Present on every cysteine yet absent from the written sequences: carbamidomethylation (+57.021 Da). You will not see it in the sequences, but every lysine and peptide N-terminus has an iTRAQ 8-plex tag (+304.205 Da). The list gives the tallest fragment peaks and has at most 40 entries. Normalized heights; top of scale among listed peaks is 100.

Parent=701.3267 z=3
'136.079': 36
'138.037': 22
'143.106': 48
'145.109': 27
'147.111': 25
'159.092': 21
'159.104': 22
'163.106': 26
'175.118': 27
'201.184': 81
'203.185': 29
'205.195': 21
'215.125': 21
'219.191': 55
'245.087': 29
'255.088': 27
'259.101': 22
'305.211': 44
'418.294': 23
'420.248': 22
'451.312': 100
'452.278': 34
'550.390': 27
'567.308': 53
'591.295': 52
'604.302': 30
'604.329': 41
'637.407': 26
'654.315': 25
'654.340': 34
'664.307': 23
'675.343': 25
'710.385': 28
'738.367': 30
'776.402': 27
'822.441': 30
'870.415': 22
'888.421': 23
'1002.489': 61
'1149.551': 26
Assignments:
* 175.12 = y1 +R
* 604.33 = y5
* 675.34 = y6 +A
* 822.44 = y7 +F
* 420.25 = b1 +D
* 591.30 = b3 +GN
* 738.37 = b4 +F
* 710.39 = a4
* 305.21 = tag ion
Leading candidate: DGNFIGQDEFAGPFQR [90%]
Chemical formula: C87[13C]7H136N25[15N]O29
Theoretical neutral mass: 2101.0172 Da
Share of listed intensity explained: 22%
Measured neutral mass: 2100.958 Da

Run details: Species: Arachis hypogaea. Conditions of this sample: run type: fraction series; material: shell; extract: high-pH reversed-phase peptide fraction; itraq channels: mixed treatment conditions. Protease for the digest: trypsin. Spectra from TripleTOF 5600.